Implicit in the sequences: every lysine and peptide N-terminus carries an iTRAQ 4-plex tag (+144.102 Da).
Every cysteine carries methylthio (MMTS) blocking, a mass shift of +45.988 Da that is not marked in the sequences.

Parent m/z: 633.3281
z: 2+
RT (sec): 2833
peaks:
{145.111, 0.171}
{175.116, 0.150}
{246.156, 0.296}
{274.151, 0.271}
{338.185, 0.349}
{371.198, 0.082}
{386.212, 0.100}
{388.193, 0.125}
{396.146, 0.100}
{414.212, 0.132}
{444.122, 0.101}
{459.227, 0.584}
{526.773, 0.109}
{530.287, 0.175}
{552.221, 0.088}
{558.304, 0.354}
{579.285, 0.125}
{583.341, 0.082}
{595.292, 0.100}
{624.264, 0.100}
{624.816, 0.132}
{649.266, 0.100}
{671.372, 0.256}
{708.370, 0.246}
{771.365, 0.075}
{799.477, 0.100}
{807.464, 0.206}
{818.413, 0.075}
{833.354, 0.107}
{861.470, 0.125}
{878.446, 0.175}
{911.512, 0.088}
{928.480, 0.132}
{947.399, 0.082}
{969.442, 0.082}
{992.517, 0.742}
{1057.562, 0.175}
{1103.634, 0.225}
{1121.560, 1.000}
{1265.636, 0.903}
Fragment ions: 175.116 -> y_1+ +R, 338.185 -> y_2+ +Y, 595.292 -> y_4+ +QE, 708.370 -> y_5+ +I, 992.517 -> y_8+ +NAV, 274.151 -> b_1+ +E, 388.193 -> b_2+ +N, 459.227 -> b_3+ +A, 558.304 -> b_4+ +V, 671.372 -> b_5+ +I, 928.480 -> b_7+ +QE, 246.156 -> a_1+, 624.816 -> parent-NH3++, 145.111 -> cleaved tag
Hits:
1) ENAVIQEYR (99%)
Mods: only the fixed ones; Elemental formula: C52[13C]3H88N15[15N]O18; Precursor mass error: -9.2 ppm; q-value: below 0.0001; From protein: YHS domain-containing protein (DN052_08785, A0A2W1KH88); Position in protein: 21-29; Observed mass: 1264.642 Da; Order not shown by the fragments: Q6-E7

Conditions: The biological material was derived from Acidithiobacillus ferrooxidans ATCC 53993. Experimental condition: strain: ATCC 53993; material: cells; itraq mix: control (114), adapted to 100 mM CdSO4 (115), 60 min shock in 75 mM CdSO4 (116). The enzyme used for digestion was trypsin. Instrument for these spectra: TripleTOF 5600.